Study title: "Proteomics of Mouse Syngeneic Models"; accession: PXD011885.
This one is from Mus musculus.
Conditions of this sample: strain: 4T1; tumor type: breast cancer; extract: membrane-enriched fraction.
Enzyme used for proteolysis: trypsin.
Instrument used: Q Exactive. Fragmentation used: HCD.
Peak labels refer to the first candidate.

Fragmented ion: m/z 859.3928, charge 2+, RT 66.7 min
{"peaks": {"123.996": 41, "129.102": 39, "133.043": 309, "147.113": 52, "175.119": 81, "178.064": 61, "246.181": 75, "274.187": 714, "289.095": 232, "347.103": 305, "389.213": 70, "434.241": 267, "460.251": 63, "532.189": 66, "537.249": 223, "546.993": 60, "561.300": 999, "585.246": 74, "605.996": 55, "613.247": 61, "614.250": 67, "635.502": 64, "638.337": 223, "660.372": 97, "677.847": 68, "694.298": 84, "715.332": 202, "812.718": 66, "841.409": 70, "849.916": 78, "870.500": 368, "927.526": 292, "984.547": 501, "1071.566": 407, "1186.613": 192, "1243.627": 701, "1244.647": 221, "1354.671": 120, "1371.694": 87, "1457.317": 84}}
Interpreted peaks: y1 (175.119), y2 (274.187), y3 (389.213), y4 (460.251), y5 (561.300), y6 (660.372), y8 (870.500), y9 (927.526), y10 (984.547), y11 (1071.566), y12 (1186.613), y13 (1243.627), y14 (1371.694), b3 (347.103), b5 (532.189), y14-NH3 (1354.671), internal C[+57.0215]Q (289.095), imm(C(cam)) (133.043)
Top candidate: DAC[+57.0215]QGDSGGPLVTADVR (prob. 99%)
PTMs: carbamidomethylation on C3 | Calculated mass: 1716.7737 Da | Precursor mass error: -1.6 ppm | Backbone bonds with an ion: 13 of 16 | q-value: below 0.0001 | Observed mass: 1716.771 Da | Stretches of unproven order: D1-C3, P10-L11